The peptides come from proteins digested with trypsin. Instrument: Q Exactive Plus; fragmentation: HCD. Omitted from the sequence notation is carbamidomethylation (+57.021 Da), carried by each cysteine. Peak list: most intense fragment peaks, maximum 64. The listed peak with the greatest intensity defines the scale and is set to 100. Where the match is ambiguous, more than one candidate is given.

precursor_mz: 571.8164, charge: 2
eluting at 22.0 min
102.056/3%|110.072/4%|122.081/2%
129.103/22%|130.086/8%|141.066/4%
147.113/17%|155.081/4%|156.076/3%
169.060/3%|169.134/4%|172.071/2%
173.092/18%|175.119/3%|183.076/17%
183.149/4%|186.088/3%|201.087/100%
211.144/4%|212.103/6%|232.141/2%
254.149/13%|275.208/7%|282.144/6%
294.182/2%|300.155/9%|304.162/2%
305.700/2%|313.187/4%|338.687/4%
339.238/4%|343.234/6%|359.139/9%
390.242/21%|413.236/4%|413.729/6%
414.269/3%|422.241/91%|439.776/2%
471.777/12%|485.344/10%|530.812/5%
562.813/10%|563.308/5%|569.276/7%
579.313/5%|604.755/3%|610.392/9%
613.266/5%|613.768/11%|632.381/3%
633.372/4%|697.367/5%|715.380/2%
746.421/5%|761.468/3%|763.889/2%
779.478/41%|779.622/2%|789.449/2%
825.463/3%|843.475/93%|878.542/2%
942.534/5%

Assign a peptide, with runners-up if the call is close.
{"EAVPNM(+15.99)PIKK": "99%"}

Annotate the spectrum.
201.087: b2 | 843.475: y7 | 422.241: y7(2+) | 779.478: y7-CH4SO | 129.103: y1-H2O | 390.242: y7-CH4SO(2+) | 173.092: a2 | 183.076: b2-H2O | 147.113: y1 | 471.777: y8(2+) | 562.813: parent-H2O(2+) | 485.344: y4 | 300.155: b3 | 359.139: internal PNM(+15.99) | 130.086: y1-NH3 | 569.276: internal PNM(+15.99)PI | 275.208: y2 | 413.729: y7-NH3(2+) | 282.144: b3-H2O | 212.103: internal PN | 746.421: y6 | 697.367: internal PNM(+15.99)PIK | 563.308: parent-NH3(2+) | 183.149: internal PI-CO | 211.144: internal PI | 339.238: internal PIK | 632.381: y5 | 102.056: a1 | 878.542: y8-CH4SO | 439.776: y8-CH4SO(2+)

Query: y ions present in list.
y1, y2, y4, y5, y6, y7 and y8.

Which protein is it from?
Large ribosomal subunit protein uL14c (rpl14, P06381), residues 45 to 54.